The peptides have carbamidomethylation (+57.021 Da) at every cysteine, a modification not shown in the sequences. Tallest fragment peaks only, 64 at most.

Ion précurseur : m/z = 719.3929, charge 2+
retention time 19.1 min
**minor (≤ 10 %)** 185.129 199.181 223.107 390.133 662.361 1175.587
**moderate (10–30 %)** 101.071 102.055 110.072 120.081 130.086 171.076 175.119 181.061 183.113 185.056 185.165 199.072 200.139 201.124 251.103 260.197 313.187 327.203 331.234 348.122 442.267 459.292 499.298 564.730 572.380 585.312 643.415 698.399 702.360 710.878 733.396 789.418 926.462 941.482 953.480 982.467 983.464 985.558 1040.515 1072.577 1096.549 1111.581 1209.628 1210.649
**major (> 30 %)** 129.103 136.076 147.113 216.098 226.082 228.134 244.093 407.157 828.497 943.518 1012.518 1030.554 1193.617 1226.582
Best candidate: LNVVAQDLGGAQPR
Assignment confidence: 0.99
Mods: none
Chemical formula: C61H104N20O20
Theoretical neutral mass: 1436.7736 Da
Mass error: -1.6 ppm
Matched intensity: 20%
Bond coverage: 7 of 13
Protein: Probable chemoreceptor glutamine deamidase CheD (cheD, Q9KKL4)
Location: 172-185
Protein's organism: Vibrio cholerae
Interpreted peaks:
  1193.617 y(12)-NH3
  228.134 b(2)
  1012.518 y(10)
  1111.581 y(11)
  175.119 y(1)
  327.203 b(3)
  941.482 y(9)
  200.139 a(2)
  1210.649 y(12)
  585.312 y(6)
  698.399 y(7)
  101.071 imm(Q)
  710.878 precursor-NH3++

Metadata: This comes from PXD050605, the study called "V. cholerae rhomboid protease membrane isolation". Sample: Vibrio cholerae O1 biovar El Tor str. N16961. Membrane fractions of Vibrio cholerae wild type, a glpG deletion mutant and an rssP insertion mutant were compared by label-free proteomics. The aim was to find proteins that need the rhomboid proteases GlpG or RssP for membrane localization. The sample: strain: N16961; material: membrane fraction; fraction: gel band 10. Cleaved with trypsin. MS instrument: Orbitrap Fusion Lumos.